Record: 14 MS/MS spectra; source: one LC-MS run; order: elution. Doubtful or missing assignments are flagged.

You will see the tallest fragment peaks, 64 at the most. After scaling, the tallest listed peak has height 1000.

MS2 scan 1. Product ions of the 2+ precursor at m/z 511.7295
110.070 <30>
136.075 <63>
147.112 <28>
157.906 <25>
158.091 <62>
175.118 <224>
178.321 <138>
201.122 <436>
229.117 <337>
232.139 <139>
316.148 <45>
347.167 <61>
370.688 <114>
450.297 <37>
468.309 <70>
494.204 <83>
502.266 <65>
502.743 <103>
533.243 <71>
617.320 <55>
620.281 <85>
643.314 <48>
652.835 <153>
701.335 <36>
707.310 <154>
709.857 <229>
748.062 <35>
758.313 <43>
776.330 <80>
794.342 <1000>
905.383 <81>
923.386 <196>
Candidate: VESSSWDGR
Match confidence: 99%
Peak annotations: y7 794.342; a2 201.122; b2 229.117; y1 175.118; y8 923.386; y6 707.310; y2 232.139; y5 620.281; y8-18 905.383; y7-18 776.330; y4 533.243; y1-17 158.091; y3 347.167; b3 316.148

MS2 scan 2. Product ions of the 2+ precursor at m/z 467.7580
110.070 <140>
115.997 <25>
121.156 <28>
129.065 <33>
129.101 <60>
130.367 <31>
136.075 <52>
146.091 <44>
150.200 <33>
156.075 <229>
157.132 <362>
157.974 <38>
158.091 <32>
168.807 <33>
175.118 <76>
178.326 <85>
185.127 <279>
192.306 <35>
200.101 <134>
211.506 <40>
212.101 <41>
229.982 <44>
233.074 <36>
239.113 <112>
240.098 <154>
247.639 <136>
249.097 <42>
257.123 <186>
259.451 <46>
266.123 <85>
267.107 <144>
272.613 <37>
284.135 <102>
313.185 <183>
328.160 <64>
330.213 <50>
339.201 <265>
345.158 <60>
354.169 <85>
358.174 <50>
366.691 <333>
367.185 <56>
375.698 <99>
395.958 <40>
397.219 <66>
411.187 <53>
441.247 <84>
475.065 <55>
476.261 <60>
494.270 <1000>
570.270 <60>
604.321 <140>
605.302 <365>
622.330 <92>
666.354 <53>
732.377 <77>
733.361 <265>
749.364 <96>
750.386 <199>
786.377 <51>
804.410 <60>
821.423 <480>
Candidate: IAQQPLQH
Match confidence: 99%
Peak annotations: y4 494.270; y7 821.423; y5-17 605.302; a2 157.132; b2 185.127; y6-17 733.361; QPL internal 339.201; y1 156.075; y6 750.386; QQ internal 257.123; b3 313.185; y2-17 267.107; Imm-H 110.070; y4^2 247.639; AQ internal 200.101; y2 284.135; y6^2 375.698; y5 622.330; y2-18 266.123; b4 441.247; y3 397.219; AQQ internal 328.160; y4-18 476.261; y6-17^2 367.185

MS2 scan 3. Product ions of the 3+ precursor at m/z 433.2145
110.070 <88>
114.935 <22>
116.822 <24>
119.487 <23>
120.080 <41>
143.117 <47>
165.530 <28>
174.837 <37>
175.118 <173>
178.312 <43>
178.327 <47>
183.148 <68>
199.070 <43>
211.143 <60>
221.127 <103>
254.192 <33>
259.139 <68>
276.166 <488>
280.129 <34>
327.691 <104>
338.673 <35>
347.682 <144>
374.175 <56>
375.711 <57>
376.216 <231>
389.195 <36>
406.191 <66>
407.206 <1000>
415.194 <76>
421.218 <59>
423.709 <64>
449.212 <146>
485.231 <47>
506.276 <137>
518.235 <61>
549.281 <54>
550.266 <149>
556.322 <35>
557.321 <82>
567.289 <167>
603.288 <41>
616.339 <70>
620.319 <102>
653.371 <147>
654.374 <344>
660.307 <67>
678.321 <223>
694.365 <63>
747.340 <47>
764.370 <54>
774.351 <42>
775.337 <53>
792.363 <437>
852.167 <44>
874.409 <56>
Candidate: (-18.01)-ESIHTQNVMTR
Match confidence: 75%
Peak annotations: y3 407.206; y2 276.166; b7 792.363; b6 678.321; y1 175.118; b5 550.266; b4 449.212; y4 506.276; y5 620.319; Imm-H 110.070; y2-17 259.139; b6-18 660.307; a4 421.218; b8-17 874.409; a7 764.370; b7-17 775.337; y8-17^2 485.231; b2 199.070; b7-18 774.351; y5-17 603.288; y3-18 389.195

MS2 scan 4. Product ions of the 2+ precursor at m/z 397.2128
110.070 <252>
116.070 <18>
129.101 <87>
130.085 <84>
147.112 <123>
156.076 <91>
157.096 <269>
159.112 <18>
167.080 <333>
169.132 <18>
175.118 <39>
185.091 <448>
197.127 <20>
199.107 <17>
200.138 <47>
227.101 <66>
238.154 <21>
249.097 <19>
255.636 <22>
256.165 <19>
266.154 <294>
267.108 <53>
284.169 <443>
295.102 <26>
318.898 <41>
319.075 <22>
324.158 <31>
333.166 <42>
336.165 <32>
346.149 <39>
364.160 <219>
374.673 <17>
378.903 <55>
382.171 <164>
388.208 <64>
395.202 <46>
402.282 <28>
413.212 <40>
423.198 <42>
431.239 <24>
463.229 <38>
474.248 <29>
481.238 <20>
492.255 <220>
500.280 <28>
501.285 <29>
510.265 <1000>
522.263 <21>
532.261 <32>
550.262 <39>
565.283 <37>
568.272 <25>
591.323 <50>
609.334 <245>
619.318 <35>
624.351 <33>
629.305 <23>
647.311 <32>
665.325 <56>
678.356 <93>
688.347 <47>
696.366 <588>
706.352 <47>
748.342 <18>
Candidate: PSVPEHK
Match confidence: 99%
Peak annotations: y4 510.265; y6 696.366; b2 185.091; y2 284.169; b2-18 167.080; b3-18 266.154; a2 157.096; Imm-H 110.070; y5 609.334; y4-18 492.255; PEH internal 364.160; y1 147.112; y6-18 678.356; y1-18 129.101; y1-17 130.085; PE internal 227.101; p-18^2 388.208; EH internal 267.108; y5-18 591.323; y3-18 395.202; y3 413.212; PEH-18 internal 346.149; VPEH internal 463.229; a6 619.318; b6 647.311; b6^2 324.158; b6-18 629.305; y4^2 255.636; VP internal 197.127; a3 256.165; EH-18 internal 249.097; VP-28 internal 169.132; PE-28 internal 199.107

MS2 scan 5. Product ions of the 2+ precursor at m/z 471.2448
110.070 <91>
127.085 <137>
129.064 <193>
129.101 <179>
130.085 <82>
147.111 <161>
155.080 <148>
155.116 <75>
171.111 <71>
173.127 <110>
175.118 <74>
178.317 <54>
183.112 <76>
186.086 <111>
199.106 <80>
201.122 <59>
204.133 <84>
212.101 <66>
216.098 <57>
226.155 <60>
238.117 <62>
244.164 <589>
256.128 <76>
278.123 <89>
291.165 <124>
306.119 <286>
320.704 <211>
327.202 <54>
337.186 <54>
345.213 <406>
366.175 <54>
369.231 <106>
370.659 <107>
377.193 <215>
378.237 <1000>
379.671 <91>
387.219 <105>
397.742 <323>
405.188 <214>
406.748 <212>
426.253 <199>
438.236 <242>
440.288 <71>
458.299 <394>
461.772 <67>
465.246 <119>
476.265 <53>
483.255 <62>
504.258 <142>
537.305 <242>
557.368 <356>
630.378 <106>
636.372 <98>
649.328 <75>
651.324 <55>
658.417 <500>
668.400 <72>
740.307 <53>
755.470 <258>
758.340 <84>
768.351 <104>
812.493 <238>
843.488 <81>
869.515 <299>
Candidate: (-18.01)-EGHVVFSGK
Match confidence: 70%
Peak annotations: b3 306.119; y4 438.236; y5 537.305; a4 377.193; b4 405.188; y1-18 129.101; y1 147.111; b5 504.258; y3 291.165; y7^2 387.219; y6 636.372; Imm-H 110.070; a3 278.123; y2 204.133; y1-17 130.085; b6 651.324

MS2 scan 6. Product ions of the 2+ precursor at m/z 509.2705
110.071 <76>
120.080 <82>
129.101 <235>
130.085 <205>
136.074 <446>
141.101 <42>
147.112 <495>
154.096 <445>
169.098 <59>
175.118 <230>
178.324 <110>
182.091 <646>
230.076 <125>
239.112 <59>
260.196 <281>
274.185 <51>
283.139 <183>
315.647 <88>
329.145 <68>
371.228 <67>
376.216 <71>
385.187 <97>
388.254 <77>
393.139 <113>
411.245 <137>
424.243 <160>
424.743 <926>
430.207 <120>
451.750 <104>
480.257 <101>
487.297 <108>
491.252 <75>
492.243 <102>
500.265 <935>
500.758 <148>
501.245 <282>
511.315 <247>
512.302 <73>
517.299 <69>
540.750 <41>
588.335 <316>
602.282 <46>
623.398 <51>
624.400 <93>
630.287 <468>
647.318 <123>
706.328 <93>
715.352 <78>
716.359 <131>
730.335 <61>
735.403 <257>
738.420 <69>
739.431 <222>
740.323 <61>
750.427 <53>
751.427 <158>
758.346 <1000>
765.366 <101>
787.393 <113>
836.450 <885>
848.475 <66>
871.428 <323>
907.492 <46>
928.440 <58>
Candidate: unassigned

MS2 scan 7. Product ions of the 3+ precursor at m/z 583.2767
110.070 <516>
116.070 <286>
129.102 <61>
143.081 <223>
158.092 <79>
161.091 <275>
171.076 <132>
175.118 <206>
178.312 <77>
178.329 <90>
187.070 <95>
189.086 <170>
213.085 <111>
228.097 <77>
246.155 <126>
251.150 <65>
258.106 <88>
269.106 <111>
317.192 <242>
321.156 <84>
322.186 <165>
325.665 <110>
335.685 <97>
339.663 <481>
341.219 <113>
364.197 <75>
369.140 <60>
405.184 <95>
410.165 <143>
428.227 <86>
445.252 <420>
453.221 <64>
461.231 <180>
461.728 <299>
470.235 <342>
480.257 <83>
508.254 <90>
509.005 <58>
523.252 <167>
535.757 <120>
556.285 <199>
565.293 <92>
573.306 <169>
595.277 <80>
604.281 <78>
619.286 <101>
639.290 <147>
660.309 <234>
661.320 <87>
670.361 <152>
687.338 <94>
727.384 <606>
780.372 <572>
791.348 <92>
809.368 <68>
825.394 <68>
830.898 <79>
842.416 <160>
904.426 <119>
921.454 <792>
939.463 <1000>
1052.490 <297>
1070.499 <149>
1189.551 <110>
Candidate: STGE(-18.01)ALHMPDGPQQAAR
Match confidence: 60%
Peak annotations: y9 939.463; y9-18 921.454; y7 727.384; y15^2 780.372; Imm-H 110.070; b7^2 339.663; y4 445.252; y9^2 470.235; y9-17^2 461.728; y10-18 1052.490; a2 161.091; y3 317.192; b7-18 660.309; AA internal 143.081; y1 175.118; y5-17 556.285; y9-18^2 461.231; b2 189.086; y5 573.306; b6-18 523.252; ALH internal 322.186; y8 842.416; y6 670.361; y10 1070.499; b5-18 410.165; b2-18 171.076; y2 246.155; y10^2 535.757; HM internal 269.106; PD internal 213.085; y11-18 1189.551; y6^2 335.685; b8^2 405.184; y13-18^2 687.338; b8-18 791.348; y4-17 428.227; y11-18^2 595.277; y1-17 158.092; y16^2 830.898; y11^2 604.281; b3-18 228.097; y7^2 364.197; b8 809.368; y8-17 825.394; LH internal 251.150

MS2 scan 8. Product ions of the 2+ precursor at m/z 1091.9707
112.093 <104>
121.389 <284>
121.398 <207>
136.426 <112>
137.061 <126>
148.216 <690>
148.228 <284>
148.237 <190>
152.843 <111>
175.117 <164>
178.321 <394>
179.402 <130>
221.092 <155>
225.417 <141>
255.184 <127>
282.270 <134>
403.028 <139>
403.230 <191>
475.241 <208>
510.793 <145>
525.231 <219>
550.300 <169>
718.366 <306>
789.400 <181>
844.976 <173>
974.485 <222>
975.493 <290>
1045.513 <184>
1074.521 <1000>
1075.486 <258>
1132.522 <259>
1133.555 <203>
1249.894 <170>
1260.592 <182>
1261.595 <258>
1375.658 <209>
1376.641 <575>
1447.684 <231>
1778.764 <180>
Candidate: GYGQSEDAN(+0.98)GASAGQAGSVGGWR
Match confidence: 85%
Competing matches: GYGQ(+0.98)SEDANGASAGQAGSVGGWR, probability 5%
Peak annotations (best match): y7 718.366; y14 iso1 1261.595; y10 974.485; y15 1375.658; y4 475.241; y11 1045.513; y14 1260.592; y8 789.400; y1 175.117; b2 221.092

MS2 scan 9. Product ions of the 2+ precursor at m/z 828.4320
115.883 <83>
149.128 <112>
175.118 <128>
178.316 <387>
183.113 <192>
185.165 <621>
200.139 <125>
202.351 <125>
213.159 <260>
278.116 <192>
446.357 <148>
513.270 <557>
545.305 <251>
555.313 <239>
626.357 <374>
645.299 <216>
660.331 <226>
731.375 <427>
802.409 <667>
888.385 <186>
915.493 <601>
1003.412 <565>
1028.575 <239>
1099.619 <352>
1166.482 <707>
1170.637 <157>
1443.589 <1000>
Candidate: QVEEAALLAAN(+0.98)GGGVGAK
Match confidence: 90%
Peak annotations: y10 802.409; y11 915.493; y9 731.375; y13 1099.619; y7 545.305; y12 1028.575; y8 660.331; y14 1170.637; a2 200.139

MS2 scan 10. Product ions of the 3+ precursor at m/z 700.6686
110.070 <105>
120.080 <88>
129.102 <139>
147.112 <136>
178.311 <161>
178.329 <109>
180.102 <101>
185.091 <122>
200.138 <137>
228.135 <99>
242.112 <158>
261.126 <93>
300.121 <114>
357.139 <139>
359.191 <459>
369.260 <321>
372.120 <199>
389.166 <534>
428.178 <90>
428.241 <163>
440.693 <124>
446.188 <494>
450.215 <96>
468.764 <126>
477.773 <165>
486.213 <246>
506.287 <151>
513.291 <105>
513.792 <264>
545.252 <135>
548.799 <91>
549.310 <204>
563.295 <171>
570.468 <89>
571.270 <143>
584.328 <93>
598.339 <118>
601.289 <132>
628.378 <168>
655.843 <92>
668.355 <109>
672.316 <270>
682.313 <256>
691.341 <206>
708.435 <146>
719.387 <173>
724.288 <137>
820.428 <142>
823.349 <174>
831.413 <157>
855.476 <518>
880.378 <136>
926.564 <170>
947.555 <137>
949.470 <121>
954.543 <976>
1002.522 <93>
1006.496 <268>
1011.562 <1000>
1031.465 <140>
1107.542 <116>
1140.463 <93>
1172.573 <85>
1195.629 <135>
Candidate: NHIHC(+47.98)AVGLTGETGVISGMR
Match confidence: 80%
Peak annotations: y10 1006.496; b13-18^2 682.313; b7 823.349; y7 719.387; y5 563.295; y8 820.428; b6 724.288; b8 880.378; b8^2 440.693; y9 949.470; y11 1107.542; Imm-H 110.070; y4 450.215

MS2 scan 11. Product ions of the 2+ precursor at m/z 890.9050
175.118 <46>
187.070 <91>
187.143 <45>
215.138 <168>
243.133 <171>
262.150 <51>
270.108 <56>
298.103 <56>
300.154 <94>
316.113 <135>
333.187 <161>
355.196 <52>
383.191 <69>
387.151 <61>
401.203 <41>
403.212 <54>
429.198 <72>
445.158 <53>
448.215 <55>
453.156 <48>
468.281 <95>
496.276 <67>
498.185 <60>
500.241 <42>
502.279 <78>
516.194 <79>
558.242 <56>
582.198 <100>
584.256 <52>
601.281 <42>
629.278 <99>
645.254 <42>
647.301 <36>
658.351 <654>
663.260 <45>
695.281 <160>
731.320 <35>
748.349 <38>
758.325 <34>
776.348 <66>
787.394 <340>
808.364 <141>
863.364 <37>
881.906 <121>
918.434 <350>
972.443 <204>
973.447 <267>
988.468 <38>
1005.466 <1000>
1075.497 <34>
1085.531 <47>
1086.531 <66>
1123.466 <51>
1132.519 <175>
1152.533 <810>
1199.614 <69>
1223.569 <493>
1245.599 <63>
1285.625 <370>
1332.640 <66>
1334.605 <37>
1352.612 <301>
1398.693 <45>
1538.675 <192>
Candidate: C(+125.05)SHELLPEEDVPMR isolated at M+1
Match confidence: 85%
Peak annotations: y8 iso1 973.447; y8 972.443; b5 695.281; b6 808.364; b4 582.198; y4 502.279; y7-18^2 429.198; y9 iso1 1086.531; y3 403.212; b3 453.156; y9 1085.531; y1 175.118

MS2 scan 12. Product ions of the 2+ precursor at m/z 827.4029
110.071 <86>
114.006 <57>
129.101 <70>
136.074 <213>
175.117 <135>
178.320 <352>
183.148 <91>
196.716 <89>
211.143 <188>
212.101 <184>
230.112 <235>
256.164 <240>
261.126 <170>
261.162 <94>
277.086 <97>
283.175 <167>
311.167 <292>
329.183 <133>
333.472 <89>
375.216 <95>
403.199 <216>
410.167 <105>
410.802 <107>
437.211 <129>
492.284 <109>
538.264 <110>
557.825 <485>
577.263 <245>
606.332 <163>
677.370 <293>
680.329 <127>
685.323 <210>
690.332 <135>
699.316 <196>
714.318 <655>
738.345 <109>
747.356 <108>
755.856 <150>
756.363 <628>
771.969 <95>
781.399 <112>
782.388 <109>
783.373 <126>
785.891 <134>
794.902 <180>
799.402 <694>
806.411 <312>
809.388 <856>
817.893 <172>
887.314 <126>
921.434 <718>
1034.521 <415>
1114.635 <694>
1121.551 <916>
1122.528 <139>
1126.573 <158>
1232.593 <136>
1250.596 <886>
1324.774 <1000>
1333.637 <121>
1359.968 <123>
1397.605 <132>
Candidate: AALM(+15.99)ESLDEANGFLR isolated at M+1
Match confidence: 99%
Peak annotations: y10 1121.551; y11 1250.596; y8 921.434; y13^2 iso1 756.363; y9 1034.521; y7 806.411; y6 677.370; b3 256.164; b4 403.199; y12^2 699.316; p-64^2 794.902; p-18^2 817.893; y5 606.332; y13^2 755.856; y11-18 1232.593; y1 175.117; y12-64 1333.637; y4 492.284; y13-17^2 747.356

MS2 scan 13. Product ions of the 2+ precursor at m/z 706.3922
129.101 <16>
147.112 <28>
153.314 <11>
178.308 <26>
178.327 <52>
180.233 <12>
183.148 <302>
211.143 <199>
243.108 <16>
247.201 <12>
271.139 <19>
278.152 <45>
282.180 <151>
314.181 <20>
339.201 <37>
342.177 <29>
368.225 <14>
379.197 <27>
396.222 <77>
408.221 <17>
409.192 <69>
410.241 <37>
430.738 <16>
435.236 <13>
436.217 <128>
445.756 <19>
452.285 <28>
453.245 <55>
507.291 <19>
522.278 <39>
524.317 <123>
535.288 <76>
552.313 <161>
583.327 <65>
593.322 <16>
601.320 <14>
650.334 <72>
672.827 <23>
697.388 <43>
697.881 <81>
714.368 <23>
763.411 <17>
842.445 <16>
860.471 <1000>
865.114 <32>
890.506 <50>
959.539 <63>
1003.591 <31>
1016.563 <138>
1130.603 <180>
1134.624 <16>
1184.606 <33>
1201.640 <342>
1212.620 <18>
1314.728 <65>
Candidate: PLANGVPIGAIMMK
Match confidence: 99%
Peak annotations: y8 860.471; y12 1201.640; a2 183.148; b2 211.143; y11 1130.603; b6 552.313; b3 282.180; y10 1016.563; b5-17 436.217; a6 524.317; p-17^2 697.881; b4 396.222; b6-17 535.288; y6 650.334; y3 409.192; y13 1314.728; PIGAIM internal 583.327; y9 959.539; b5 453.245; b10 890.506; y2 278.152; p-18^2 697.388; y4 522.278; PIGA internal 339.201; y12-17 1184.606; b11 1003.591; ANGV internal 342.177; y1 147.112; PIGAI internal 452.285; b4-17 379.197; NGV internal 271.139; y7 763.411; y8^2 430.738; y1-18 129.101; b12 1134.624; ANG internal 243.108; y12^2 601.320; a4 368.225; b5-18 435.236

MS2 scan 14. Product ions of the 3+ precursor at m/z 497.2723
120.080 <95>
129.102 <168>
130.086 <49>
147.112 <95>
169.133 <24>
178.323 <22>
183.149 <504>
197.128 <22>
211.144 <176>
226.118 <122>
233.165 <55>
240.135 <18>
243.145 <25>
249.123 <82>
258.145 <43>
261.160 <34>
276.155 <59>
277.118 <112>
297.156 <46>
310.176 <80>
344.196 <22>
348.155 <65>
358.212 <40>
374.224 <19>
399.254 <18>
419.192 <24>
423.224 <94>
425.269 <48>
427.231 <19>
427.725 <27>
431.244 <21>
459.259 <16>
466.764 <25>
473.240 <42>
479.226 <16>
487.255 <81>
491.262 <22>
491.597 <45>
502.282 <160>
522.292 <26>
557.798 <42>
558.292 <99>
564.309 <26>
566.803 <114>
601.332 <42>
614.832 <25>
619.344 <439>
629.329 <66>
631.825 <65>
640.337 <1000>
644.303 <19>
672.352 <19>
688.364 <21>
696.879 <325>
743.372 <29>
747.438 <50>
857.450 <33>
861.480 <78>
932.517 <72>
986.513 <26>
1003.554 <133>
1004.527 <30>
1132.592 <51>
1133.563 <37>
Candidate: PIFEAANKPVFEK
Match confidence: 99%
Peak annotations: y11^2 640.337; a2 183.149; y5 619.344; y12^2 696.879; b2 211.144; y1-18 129.102; y9^2 502.282; y9 1003.554; y10^2 566.803; FE internal 277.118; b5 558.292; Imm-F 120.080; y1 147.112; y3 423.224; FE-28 internal 249.123; b4 487.255; y5^2 310.176; y7 861.480; y8 932.517; b6 629.329; y11-17^2 631.825; FEA internal 348.155; y2 276.155; IF-28 internal 233.165; y10 1132.592; y6 747.438; y1-17 130.086; p-17^3 491.597; y2-18 258.145; y10-18^2 557.798; y5-18 601.332; PVFE internal 473.240; b3 358.212; IF internal 261.160; b7 743.372; b8-17^2 427.725; y4 522.292; y8^2 466.764; NK internal 243.145; FEAA internal 419.192; PV-28 internal 169.133; PV internal 197.128; PVF internal 344.196; y7^2 431.244; y12-17^2 688.364; y6^2 374.224; b8-18^2 427.231; b12^2 672.352; a4 459.259

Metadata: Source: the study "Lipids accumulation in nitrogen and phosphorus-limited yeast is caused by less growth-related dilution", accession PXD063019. The study covers Yarrowia lipolytica and Rhodotorula toruloides. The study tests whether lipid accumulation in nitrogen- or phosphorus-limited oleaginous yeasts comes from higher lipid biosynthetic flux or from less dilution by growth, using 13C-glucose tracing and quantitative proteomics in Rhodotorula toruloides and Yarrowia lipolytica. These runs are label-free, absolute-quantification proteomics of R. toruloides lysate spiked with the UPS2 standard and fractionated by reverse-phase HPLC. Recorded for this sample: strain: IFO0880; material: cells; method: label-free data-dependent acquisition, Orbitrap Fusion Lumos. Protein cleavage by trypsin. Fragmentation by HCD.